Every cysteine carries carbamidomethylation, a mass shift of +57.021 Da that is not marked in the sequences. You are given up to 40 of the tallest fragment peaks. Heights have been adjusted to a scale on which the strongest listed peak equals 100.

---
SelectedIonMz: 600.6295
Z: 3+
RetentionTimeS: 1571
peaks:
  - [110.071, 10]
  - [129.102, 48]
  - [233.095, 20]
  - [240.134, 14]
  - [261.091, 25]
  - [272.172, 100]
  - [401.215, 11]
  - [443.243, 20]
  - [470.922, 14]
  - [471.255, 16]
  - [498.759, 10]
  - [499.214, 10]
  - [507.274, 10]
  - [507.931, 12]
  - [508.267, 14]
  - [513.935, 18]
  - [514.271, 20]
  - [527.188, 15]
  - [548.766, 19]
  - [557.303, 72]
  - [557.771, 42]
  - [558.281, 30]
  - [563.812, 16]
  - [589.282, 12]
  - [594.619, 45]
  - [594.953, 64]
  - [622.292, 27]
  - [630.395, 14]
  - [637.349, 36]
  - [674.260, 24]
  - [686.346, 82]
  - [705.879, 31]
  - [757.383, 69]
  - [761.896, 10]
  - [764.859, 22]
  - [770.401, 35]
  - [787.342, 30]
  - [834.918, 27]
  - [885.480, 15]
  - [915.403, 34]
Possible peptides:
- MEEHFIQKAEGVEPR [almost certain, 99%]
PTMs: none
Elemental formula: C78H122N22O25S
Theoretical neutral mass: 1798.8672 Da
Precursor error: -0.3 ppm
Explained intensity: 82%
Order not fixed by the main ion series: G11-V12, P14-R15
Marked peaks:
110.071: imm(H)
233.095: a2
261.091: b2
272.172: y2
401.215: y3
443.243: y8++
470.922: y12+++
471.255: y12+++ isotope
498.759: y9-NH3++
507.274: y9++
513.935: y13+++
514.271: y13+++ isotope
527.188: b4
548.766: b9-H2O++
557.303: y5
557.771: b9++
563.812: y10++
594.953: precursor-NH3+++
622.292: b10++
637.349: y11++
674.260: b5
686.346: y6
705.879: y12++
757.383: y7
764.859: b13++
770.401: y13++
787.342: b6
834.918: y14++
885.480: y8
915.403: b7

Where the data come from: Sample conditions: run type: standard. Fragmentation was done with HCD. Sample: chemically synthesised peptides.